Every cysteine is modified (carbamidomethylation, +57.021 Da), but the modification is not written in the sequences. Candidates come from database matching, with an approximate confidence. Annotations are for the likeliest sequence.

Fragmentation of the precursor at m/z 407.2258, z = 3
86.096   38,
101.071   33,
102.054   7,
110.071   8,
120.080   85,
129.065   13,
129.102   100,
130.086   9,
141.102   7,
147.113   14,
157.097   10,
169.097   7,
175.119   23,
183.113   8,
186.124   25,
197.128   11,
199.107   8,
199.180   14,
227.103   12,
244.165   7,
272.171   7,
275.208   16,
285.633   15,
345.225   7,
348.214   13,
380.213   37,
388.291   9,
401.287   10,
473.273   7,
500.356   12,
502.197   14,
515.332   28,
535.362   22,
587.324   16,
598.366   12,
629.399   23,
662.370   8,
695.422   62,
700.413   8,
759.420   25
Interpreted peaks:
- imm L/I, 86.096
- a_2, 101.071
- imm F, 120.080
- b_2, 129.065
- y_1, 175.119
- y_3, 345.225
- y_7-CH4SO^2, 348.214
- y_7^2, 380.213
- y_5, 515.332
- y_6-CH4SO, 598.366
- y_6, 662.370
- y_7-CH4SO, 695.422
- y_7, 759.420
Putative peptide: GAFGKPM[+15.9949]GLVAR
Conf.: confident
Chemical formula: C54H90N16O14S
Calculated mass: 1218.6543 Da
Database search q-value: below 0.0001
From protein: Ribosomal protein RPL10 (RPL10, A0A125YSQ4)
Protein's organism: Toxoplasma gondii
Observed mass: 1218.656 Da
Residues the ladder does not order: G1-A2, F3-K5, G8-L9, V10-A11

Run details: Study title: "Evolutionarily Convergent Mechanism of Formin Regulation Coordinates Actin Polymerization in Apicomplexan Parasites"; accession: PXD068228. The origin of the sample is Toxoplasma gondii ME49. The sample: strain: ME49; extract: in-gel tryptic digest. Proteolytic enzyme: trypsin. The mass spectrometer was Orbitrap Eclipse.